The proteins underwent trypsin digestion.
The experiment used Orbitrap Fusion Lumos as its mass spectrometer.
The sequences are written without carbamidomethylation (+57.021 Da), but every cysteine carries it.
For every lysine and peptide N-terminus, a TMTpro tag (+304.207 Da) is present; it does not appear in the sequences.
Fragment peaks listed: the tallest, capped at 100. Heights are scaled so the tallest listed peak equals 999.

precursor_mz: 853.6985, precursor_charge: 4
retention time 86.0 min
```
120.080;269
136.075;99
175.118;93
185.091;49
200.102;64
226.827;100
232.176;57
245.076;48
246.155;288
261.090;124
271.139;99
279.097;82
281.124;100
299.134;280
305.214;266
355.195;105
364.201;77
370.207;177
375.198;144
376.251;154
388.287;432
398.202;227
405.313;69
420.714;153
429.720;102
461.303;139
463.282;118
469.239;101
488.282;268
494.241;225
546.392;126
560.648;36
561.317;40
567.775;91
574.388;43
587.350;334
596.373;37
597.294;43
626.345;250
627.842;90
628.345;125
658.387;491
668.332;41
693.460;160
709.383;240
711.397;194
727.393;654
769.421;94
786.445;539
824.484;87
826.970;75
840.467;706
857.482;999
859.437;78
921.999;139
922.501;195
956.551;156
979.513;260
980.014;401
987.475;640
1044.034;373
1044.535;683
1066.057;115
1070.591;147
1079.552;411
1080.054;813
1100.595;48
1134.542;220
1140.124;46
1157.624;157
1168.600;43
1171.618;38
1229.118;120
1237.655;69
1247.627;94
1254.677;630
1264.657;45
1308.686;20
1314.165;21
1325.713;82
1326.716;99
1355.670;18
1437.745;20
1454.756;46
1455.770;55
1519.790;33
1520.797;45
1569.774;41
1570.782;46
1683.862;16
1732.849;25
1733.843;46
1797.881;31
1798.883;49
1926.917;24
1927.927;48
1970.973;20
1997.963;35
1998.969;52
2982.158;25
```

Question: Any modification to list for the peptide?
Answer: The answer is no.

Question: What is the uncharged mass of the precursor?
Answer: 3410.765 Da, calculated as (m/z − 1.00728) × 4.

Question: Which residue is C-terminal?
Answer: It is arginine (R).

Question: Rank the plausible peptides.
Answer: ASYTMEFLKYDEAPSNVAQAVIEAR - 99%

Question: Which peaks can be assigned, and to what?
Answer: 120.080: imm. F | 136.075: imm. Y | 175.118: y1 | 185.091: int. PS | 200.102: int. AQ | 245.076: int. DE | 246.155: y2 | 261.090: int. ME | 271.139: int. AQA | 279.097: int. YD | 281.124: int. PSN-H2O | 299.134: int. PSN | 305.214: cleaved tag | 370.207: int. VAQA | 375.198: y3 | 376.251: b1 | 398.202: int. PSNV | 463.282: b2 | 469.239: int. PSNVA | 488.282: y4 | 546.392: int. LK | 587.350: y5 | 596.373: int. KY | 597.294: int. PSNVAQ | 626.345: b3 | 627.842: y12^2 | 628.345: y12^2 iso1 | 658.387: y6 | 693.460: int. FLK | 709.383: b4-H2O | 711.397: int. KYD | 727.393: b4 | 769.421: y7-NH3 | 786.445: y7 | 824.484: int. LKYD | 840.467: b9^2 | 857.482: y8 | 921.999: b10^2 | 922.501: b10^2 iso1 | 956.551: y9 | 979.513: b11^2 | 980.014: b11^2 iso1 | 987.475: b6 | 1044.034: b12^2 | 1044.535: b12^2 iso1 | 1070.591: y10 | 1079.552: b13^2 | 1080.054: b13^2 iso1 | 1134.542: b7 | 1157.624: y11 | 1237.655: y12-NH3 | 1247.627: b8 | 1254.677: y12 | 1308.686: y13-NH3 | 1325.713: y13 | 1326.716: y13 iso1 | 1454.756: y14 | 1455.770: y14 iso1 | 1569.774: y15 | 1570.782: y15 iso1 | 1732.849: y16 | 1733.843: y16 iso1

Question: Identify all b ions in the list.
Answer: b1, b2, b3, b4, b6, b7, b8, b9, b10, b11, b12 and b13.

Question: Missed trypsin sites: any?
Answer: The peptide has 1, after K9.

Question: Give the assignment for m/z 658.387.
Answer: What appears at m/z 658.387 is y6, namely the last 6 residues (AVIEAR), charge 1+.

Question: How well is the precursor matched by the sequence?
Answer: The calculated value is m/z 853.6992, and the resulting error is -0.8 ppm.